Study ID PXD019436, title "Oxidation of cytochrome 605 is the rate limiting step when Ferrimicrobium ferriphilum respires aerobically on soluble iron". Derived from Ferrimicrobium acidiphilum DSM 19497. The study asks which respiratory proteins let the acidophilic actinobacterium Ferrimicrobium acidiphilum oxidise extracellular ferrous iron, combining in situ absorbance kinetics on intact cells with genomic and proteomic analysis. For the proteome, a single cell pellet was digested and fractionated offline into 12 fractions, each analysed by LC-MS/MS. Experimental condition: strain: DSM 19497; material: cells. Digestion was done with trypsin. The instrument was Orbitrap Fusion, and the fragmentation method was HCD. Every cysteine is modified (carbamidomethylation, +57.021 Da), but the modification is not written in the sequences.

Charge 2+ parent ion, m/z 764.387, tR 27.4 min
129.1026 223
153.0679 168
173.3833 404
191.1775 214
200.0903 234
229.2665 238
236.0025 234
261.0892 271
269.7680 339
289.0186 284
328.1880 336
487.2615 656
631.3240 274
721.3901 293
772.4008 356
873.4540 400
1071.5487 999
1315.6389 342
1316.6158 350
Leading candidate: VLDEPTTGLDPQSR
Estimated confidence: probable, 90%
Theoretical neutral mass: 1526.7577 Da
Bonds covered: 6 of 13
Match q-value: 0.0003
Measured neutral mass: 1526.759 Da
Termini: one end was not made by the enzyme
Peak annotations: 328.1880 b3 | 487.2615 y4 | 772.4008 y7 | 873.4540 y8 | 1071.5487 y10 | 1315.6389 y12